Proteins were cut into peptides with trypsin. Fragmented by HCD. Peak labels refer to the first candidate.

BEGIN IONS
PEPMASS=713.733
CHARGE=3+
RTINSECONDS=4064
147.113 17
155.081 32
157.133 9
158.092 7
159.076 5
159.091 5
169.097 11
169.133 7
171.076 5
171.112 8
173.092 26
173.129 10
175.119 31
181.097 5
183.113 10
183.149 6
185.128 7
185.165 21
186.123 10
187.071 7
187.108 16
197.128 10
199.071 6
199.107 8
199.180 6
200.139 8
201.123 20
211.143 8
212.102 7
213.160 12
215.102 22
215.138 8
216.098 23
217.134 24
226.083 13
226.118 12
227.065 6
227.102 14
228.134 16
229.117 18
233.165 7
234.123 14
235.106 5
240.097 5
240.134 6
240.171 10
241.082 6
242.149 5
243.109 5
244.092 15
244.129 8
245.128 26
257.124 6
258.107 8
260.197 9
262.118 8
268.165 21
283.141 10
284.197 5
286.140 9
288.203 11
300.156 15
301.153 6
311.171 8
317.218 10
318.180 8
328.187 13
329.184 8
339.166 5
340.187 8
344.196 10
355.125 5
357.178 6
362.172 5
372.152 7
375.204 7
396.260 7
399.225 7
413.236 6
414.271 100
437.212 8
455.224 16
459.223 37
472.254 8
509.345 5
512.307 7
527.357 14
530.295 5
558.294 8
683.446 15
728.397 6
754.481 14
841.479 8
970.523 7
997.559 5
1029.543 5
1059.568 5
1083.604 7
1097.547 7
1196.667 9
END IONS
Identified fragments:
y1 147.113
y2 260.197
y3 317.218
y4 414.271
y5 527.357
y7 683.446
y8 754.481
y10 997.559
b2 173.092
b3 244.129
b4 301.153
b5 472.254
b10 1029.543
y4-H2O 396.260
b2-H2O 155.081
b3-H2O 226.118
b4-H2O 283.141
b5-NH3 455.224
internal AGV 228.134
internal EAG-H2O 240.097
internal EAG 258.107
internal LPG 268.165
internal DVL 328.187
internal LNE-H2O 339.166
internal PFV 344.196
internal LNE 357.178
internal FVD 362.172
internal NEAG 372.152
internal PFVD 459.223
internal PFVDV 558.294
Ranking:
1. TAAGK[+43.0058]PFVDVLNEAGVLPGIK - 90%
PTMs: carbamylation on K5 | Monoisotopic mass: 2138.1736 Da | Intensity explained: 40% | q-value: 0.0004 | Observed mass: 2138.177 Da